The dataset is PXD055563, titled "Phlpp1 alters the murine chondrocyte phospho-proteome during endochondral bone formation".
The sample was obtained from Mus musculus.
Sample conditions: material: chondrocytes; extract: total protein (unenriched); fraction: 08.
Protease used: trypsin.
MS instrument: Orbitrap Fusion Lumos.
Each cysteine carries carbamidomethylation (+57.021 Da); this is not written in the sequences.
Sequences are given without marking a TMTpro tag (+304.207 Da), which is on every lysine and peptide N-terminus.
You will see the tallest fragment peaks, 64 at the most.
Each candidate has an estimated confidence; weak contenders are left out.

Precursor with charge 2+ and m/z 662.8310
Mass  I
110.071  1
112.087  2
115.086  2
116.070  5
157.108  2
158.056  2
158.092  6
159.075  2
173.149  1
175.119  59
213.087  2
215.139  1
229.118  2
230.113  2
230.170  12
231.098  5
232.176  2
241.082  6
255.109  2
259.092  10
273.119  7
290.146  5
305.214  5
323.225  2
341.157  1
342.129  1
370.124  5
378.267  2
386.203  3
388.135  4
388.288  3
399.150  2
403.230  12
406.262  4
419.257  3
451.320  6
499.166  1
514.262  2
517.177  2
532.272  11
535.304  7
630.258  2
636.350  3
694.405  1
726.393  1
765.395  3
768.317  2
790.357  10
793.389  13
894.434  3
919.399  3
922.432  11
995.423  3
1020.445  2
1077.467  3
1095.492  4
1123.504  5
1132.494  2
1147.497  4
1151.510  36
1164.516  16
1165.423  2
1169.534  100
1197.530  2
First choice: TEEEEIDR
ID confidence: 0.99
Also possible: n/a
Modified residues: only the fixed ones | Formula: C48[13C]7H90N12[15N]2O23 | Monoisotopic mass: 1323.6479 Da | Precursor error: -0.3 ppm | Explained intensity: 41% | Species: Mus musculus | Precursor neutral mass: 1323.647 Da | Residues whose order the peaks leave open: none
Fragment assignments:
mz,ion
175.119,y(1)+
793.389,b(4)+
403.230,y(3)+
922.432,b(5)+
532.272,y(4)+
790.357,y(6)+
273.119,y(2)-NH3+
535.304,b(2)+
158.092,y(1)-NH3+
305.214,whole tag
370.124,int(EEE-H2O)
290.146,y(2)+
388.135,int(EEE)
406.262,b(1)+
919.399,y(7)+
894.434,a(5)+
636.350,a(3)+
386.203,y(3)-NH3+
765.395,a(4)+
514.262,y(4)-H2O+
378.267,a(1)+
157.108,y(1)-H2O+
112.087,Imm-R-NH3
517.177,int(EEEE)